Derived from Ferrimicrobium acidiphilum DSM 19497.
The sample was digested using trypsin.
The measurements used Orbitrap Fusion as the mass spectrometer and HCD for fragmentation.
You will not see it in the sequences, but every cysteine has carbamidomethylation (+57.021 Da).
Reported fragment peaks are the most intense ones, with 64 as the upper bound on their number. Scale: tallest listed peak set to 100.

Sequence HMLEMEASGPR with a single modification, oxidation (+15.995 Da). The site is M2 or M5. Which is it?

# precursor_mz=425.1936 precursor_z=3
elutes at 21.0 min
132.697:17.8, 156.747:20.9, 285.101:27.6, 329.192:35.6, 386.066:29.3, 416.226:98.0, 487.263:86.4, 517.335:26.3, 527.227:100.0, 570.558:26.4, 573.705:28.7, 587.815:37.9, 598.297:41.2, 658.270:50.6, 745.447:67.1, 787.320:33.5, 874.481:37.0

With the modification on M2 there is a fit to b2 at 285.101 and b4 at 527.227; with it on M5 there is not. It is on M2, making the peptide HM(+15.99)LEMEASGPR.

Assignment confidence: 99%
Peak identities: 527.227 -> b4, 416.226 -> y4, 487.263 -> y5, 658.270 -> b5, 598.297 -> y6-H2O, 329.192 -> y3, 787.320 -> b6, 285.101 -> b2